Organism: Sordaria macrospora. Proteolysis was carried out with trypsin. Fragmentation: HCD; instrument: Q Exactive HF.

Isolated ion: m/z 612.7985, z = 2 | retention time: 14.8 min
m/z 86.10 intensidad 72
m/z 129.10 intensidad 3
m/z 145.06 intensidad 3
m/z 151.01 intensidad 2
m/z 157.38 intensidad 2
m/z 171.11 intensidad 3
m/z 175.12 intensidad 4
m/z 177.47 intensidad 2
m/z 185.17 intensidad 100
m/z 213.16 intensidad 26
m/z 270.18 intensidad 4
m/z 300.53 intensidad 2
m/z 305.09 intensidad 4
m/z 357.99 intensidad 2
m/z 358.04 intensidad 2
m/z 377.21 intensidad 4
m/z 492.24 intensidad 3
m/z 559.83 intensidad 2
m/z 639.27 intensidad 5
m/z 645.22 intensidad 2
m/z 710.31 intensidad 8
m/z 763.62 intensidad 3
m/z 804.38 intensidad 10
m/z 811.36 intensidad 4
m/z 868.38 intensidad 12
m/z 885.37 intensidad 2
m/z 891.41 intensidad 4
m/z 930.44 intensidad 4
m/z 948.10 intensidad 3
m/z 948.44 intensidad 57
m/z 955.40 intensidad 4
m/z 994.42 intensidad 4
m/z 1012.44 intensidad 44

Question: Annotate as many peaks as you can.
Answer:
ion	m/z
a2	185.17
imm(L/I)	86.10
y10-CH4SO	948.44
y10	1012.44
b2	213.16
y8	868.38
y8-CH4SO	804.38
y6	710.31
y5	639.27
y9	955.40
y7	811.36
y3	377.21
y1	175.12
y10-H2O	994.42
b3	270.18
y4	492.24
int IG	171.11
int GS	145.06

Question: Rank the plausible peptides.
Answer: VIGSGTAM(ox)DTTR - 99%